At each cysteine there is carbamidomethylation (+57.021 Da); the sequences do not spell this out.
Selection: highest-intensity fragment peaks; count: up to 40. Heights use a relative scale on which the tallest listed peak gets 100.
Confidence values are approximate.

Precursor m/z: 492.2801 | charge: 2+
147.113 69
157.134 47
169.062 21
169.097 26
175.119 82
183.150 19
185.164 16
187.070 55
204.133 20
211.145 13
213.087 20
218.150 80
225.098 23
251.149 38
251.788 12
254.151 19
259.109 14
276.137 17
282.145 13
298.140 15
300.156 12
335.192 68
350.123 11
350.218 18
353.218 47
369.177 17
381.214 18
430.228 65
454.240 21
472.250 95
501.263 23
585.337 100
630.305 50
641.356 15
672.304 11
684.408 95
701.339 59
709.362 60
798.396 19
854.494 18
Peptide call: EGIVLHSTK
Confidence: 99%
Modified residues: none
Chemical formula: C43H74N12O14
Monoisotopic mass: 982.5447 Da
Precursor mass error: +0.9 ppm
Share of listed intensity explained: 46%
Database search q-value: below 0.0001
Protein: Bifunctional UDP-N-acetylglucosamine 2-epimerase/N-acetylmannosamine kinase (GNE, Q9Y223)
Observed mass: 982.546 Da
Order not fixed by the main ion series: S7-T8
Marked peaks: 147.113: y1+ | 169.062: b2-H2O+ | 187.070: b2+ | 225.098: int. HS | 251.149: int. LH | 282.145: b3-H2O+ | 300.156: b3+ | 335.192: y3+ | 350.218: int. VLH | 381.214: b4-H2O+ | 454.240: y4-H2O+ | 472.250: y4+ | 585.337: y5+ | 684.408: y6+ | 854.494: y8+

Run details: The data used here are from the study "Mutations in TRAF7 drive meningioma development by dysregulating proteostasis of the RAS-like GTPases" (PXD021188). The sample derives from Homo sapiens. Experimental condition: material: primary meningeal cells; extract: tryptic digest, total proteome. The digest was prepared with trypsin. What were the spectra measured on? Q Exactive HF.